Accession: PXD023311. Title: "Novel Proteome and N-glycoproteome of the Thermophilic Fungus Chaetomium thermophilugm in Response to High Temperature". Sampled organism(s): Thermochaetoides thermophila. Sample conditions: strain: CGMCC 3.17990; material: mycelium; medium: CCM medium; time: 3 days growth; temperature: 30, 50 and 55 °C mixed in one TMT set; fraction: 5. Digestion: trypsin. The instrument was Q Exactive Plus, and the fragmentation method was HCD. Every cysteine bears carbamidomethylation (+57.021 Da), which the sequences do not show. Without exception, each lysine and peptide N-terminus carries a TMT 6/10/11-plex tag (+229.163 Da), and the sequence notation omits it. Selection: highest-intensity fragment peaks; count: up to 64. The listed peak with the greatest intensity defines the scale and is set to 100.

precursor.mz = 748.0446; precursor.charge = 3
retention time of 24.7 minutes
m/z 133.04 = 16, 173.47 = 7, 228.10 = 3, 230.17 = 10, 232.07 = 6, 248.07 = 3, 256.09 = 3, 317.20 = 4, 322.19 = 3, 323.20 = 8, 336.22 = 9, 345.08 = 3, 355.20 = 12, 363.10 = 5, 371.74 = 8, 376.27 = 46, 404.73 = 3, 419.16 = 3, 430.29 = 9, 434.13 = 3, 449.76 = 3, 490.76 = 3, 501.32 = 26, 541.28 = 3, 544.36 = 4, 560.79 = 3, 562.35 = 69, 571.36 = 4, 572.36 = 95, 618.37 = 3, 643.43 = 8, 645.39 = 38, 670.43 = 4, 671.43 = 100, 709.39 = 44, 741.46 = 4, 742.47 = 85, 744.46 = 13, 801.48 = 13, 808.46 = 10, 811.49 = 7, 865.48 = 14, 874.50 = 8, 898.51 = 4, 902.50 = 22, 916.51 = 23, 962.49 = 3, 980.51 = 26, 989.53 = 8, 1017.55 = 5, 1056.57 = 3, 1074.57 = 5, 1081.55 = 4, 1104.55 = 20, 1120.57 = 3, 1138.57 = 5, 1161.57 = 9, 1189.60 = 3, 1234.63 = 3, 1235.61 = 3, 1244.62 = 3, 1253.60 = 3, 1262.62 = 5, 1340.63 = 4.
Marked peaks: 376.27 = y1, 562.35 = y2, 709.39 = y3, 355.20 = y3 2+, 808.46 = y4, 404.73 = y4 2+, 865.48 = y5, 980.51 = y6, 490.76 = y6 2+, 1081.55 = y7, 541.28 = y7 2+, 1138.57 = y8, 1253.60 = y9, 1340.63 = y10, 317.20 = b1, 430.29 = b2, 501.32 = b3, 572.36 = b4, 671.43 = b5, 742.47 = b6, 902.50 = b7, 989.53 = b8, 1104.55 = b9, 1161.57 = b10, 1262.62 = b11, 645.39 = y3-CH4SO, 323.20 = y3-CH4SO 2+, 744.46 = y4-CH4SO, 801.48 = y5-CH4SO, 916.51 = y6-CH4SO, 1017.55 = y7-CH4SO, 1074.57 = y8-CH4SO, 1120.57 = y8-H2O, 560.79 = y8-H2O 2+, 1189.60 = y9-CH4SO, 1244.62 = b11-H2O, 544.36 = a4, 643.43 = a5, 874.50 = a7, 1234.63 = a11, 232.07 = int. AC, 248.07 = int. CS, 345.08 = int. CSD-H2O, 363.10 = int. CSD, 419.16 = int. N[+0.9840]GVM[+15.9949], 434.13 = int. ACSD, 133.04 = imm(C(cam)), 230.17 = intact tag
ID: SLAAVACSDGTN[+0.9840]GVM[+15.9949]WK
Assignment confidence: 0.99
Alternative assignments: none
Mods: deamidation on N12 and oxidation on M15
Precursor error: -2.5 ppm
Explained intensity: 92%
Cleavages seen: 16 of 16
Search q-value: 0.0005
From protein: Uncharacterized protein (CTHT_0068470, G0SH28)
Location: 33-49